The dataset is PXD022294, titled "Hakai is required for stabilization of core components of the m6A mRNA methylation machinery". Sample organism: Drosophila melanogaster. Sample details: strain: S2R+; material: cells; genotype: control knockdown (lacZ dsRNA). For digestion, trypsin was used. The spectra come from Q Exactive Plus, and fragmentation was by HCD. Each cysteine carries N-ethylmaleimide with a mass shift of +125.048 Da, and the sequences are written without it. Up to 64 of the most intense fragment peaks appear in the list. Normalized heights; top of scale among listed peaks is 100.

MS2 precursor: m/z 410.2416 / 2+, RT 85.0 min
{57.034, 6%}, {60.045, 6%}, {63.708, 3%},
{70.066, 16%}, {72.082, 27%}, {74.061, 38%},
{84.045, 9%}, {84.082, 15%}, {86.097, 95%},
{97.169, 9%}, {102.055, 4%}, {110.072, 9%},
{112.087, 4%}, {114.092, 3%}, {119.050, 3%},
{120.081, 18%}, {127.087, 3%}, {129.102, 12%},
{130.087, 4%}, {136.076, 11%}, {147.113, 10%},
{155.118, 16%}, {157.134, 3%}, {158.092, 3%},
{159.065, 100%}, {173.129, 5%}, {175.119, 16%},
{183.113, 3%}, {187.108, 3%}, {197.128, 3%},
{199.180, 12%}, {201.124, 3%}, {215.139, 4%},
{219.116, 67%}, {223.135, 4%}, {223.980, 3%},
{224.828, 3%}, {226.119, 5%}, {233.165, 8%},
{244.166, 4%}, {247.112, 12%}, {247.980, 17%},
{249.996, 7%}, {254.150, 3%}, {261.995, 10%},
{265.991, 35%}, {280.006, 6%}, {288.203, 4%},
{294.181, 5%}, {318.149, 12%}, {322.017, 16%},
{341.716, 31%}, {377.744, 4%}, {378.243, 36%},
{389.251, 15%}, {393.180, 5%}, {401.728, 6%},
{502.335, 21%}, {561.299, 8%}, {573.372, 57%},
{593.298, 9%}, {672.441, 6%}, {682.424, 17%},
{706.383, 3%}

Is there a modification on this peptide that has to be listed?
Yes, this peptide has oxidation on M1.

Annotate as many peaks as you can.
imm. V = 72.082; imm. T = 74.061; imm. L/I = 86.097; imm. R-NH3 = 112.087; y1-NH3 = 158.092; y1 = 175.119; b2-CH4SO = 183.113; a2 = 219.116; b2 = 247.112; b3-CH4SO = 254.150; y2 = 288.203; b3 = 318.149; precursor-CH4SO++ = 378.243; y3 = 389.251; precursor-NH3++ = 401.728; y4 = 502.335; y5 = 573.372; y6 = 672.441

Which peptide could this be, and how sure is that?
M(ox)VAITLR
Match confidence: 99%

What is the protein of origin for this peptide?
DNA-directed RNA polymerase I subunit RPA2 (Polr1B, P20028), residues 857 to 863.

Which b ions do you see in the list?
b2 and b3.

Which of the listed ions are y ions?
y1, y2, y3, y4, y5 and y6.

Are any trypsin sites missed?
No missed sites.